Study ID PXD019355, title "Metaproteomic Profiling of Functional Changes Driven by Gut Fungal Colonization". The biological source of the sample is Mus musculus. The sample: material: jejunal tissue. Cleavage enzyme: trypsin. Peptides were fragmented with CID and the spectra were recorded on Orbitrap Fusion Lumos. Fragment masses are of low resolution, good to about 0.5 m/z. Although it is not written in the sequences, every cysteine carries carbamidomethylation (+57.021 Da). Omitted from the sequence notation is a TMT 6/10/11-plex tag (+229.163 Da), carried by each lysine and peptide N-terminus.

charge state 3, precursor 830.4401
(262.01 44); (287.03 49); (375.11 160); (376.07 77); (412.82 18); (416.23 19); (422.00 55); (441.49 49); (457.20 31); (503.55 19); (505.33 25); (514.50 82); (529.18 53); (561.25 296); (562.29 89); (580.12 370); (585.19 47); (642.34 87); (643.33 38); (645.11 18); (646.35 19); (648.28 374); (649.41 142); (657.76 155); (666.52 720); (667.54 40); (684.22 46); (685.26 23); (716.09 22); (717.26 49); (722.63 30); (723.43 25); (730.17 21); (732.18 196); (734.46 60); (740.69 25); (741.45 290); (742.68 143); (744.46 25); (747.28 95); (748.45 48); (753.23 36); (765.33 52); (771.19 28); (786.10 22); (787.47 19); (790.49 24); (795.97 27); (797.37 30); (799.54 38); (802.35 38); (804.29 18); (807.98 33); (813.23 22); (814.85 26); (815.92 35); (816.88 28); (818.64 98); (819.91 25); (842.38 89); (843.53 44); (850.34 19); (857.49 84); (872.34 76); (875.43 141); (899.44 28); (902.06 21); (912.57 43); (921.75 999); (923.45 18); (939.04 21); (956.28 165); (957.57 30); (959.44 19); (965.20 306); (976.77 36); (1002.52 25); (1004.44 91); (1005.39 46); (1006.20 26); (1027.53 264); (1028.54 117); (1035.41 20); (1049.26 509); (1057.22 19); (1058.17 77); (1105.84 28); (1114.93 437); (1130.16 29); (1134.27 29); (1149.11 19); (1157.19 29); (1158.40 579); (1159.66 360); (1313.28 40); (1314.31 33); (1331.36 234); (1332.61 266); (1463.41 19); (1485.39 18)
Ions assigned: 262.01 y(2); 375.11 y(3); 561.25 y(4); 648.28 y(5); 747.28 y(6); 875.43 y(7); 1004.44 y(8); 666.52 y(11)^2+; 732.18 y(12)^2+; 795.97 y(13)^2+; 416.23 b(1); 529.18 b(2); 642.34 b(3); 741.45 b(4); 842.38 b(5); 899.44 b(6); 1027.53 b(7); 514.50 b(7)^2+; 807.98 b(12)^2+; 921.75 b(14)^2+; 965.20 b(15)^2+; 1058.17 b(16)^2+; 1114.93 b(17)^2+; 1158.40 b(18)^2+; 1049.26 b(16)-H2O^2+; 657.76 y(11)-NH3^2+ or y(11)-H2O^2+; 562.29 y(4) M+1; 643.33 b(3) M+1; 649.41 y(5) M+1; 748.45 y(6) M+1; 843.53 b(5) M+1; 1005.39 y(8) M+1; 1028.54 b(7) M+1
Match: WLLVTGQMPTEEQVSWLSR (prob. 99%)
Mods: only the fixed ones
Molecular formula: C110[13C]4H178N27[15N]O32S
Calculated mass: 2488.2987 Da
Mass error: -0.1 ppm
Matched intensity: 65%
Source protein: Citrate synthase, mitochondrial (Cs, Q9CZU6)
Taxon: Mus musculus
Order not shown by the fragments: P9-E11